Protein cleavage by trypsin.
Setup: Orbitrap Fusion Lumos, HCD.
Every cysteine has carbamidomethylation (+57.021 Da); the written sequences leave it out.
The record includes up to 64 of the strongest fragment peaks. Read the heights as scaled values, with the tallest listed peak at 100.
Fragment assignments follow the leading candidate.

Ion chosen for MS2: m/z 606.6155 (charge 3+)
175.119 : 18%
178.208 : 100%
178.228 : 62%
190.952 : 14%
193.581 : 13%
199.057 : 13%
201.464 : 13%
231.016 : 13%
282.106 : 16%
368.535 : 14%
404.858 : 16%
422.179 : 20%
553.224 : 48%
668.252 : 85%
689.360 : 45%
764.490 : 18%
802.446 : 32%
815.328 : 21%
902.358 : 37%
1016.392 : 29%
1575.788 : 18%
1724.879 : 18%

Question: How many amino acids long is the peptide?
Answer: 14 residues in total.

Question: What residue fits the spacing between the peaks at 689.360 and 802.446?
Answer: The gap is 113.086, which matches leucine or isoleucine (L/I), residue mass 113.084.

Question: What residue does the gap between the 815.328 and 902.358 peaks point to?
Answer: The gap comes to 87.030. The residue that fits is serine (S), residue mass 87.032.

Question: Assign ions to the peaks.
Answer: y1 (175.119), y3 (422.179), y4 (553.224), y5 (668.252), b5 (689.360), b6 (802.446), y6 (815.328), y7 (902.358), y8 (1016.392)

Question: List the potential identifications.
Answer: K(gg)IADFLNSFDMSCR (0.99)

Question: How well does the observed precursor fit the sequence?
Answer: Error in ppm: +0.6 (calculated m/z 606.6152).

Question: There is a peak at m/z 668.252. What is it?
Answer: Ion y5 is the peak at m/z 668.252: the last 5 residues (DMSCR), charge 1+.

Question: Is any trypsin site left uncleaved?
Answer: No, none.